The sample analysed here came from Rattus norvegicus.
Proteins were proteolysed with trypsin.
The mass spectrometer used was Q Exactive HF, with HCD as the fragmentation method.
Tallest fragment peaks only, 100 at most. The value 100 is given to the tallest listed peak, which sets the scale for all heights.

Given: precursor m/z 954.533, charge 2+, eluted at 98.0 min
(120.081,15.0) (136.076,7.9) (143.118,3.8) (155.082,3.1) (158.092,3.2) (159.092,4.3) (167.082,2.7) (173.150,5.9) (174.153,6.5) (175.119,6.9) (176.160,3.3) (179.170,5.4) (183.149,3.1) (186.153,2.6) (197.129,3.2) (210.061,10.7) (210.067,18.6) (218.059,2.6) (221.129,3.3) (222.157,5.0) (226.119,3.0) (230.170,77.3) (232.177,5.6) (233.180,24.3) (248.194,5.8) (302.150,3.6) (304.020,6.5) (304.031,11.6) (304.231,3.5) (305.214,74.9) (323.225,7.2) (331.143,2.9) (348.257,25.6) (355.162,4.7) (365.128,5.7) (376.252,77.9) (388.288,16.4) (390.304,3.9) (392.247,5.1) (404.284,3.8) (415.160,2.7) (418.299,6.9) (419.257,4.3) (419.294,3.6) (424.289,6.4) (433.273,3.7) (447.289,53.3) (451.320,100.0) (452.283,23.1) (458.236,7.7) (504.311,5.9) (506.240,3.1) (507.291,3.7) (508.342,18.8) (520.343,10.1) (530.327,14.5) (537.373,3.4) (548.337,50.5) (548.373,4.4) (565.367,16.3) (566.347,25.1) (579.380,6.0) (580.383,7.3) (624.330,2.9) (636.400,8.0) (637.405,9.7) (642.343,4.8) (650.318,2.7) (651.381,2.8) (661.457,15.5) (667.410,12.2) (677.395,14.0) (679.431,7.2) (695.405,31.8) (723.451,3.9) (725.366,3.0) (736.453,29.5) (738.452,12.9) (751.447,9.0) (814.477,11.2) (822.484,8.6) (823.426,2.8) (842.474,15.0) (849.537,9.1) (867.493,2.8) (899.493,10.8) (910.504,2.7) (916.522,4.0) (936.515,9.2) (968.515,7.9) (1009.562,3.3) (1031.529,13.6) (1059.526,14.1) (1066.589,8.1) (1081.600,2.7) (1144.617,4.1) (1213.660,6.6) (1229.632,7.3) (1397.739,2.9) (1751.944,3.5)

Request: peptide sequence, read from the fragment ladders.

The precursor, m/z 954.533 with charge state 2+, has neutral mass 1907.051 Da.

Stepping through the y ions from the C-terminus, beginning from water plus a proton (19.018):
y1 451.320: +432.302 = K(+304.21)
y2 566.347: +115.027 = D
y3 679.431: +113.084 = L/I
y4 736.453: +57.022 = G
y5 849.537: +113.084 = L/I
y6 1009.562: +160.025 = C(+57.02)
y7 1066.589: +57.027 = G
y8 1213.660: +147.071 = F
From the last y ion to the whole peptide (MH+): 694.40 = an unassigned stretch

Series: b; read from: N-terminus; start: a proton (1.007):
b1 376.252: +375.245 = A with the terminal +304.21
b2 447.289: +71.037 = A
b3 548.337: +101.048 = T
b4 695.405: +147.068 = F
b5 842.474: +147.069 = F
b6 899.493: +57.019 = G
b7 1059.526: +160.033 = C(+57.02)
b9 1229.632: +170.106 = a gap that may be A + V, or G + L/I (this step gives no order)
From the last b ion up to MH+ less water: 660.42 = an unassigned stretch

matched_peptide = (tmtpro)-AATFFGC(cam)IGIDK(tmtpro); calculated_mass = 1907.047 Da. These steps cannot tell L from I.

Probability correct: 0.99
Identified fragments: immonium F = 120.08; internal GC(cam) = 218.06; whole tag = 305.21; internal GC(cam)I = 331.14; a1 = 348.26; internal FGC(cam) = 365.13; b1 = 376.25; a2 = 419.29; b2 = 447.29; y1 = 451.32; a3 = 520.34; b3-H2O = 530.33; b3 = 548.34; y2 = 566.35; a4 = 667.41; b4-H2O = 677.40; y3 = 679.43; b4 = 695.41; y4 = 736.45; a5 = 814.48; b5 = 842.47; y5 = 849.54; b6 = 899.49; y6 = 1009.56; a7 = 1031.53; b7 = 1059.53; y7 = 1066.59; y8 = 1213.66; b9 = 1229.63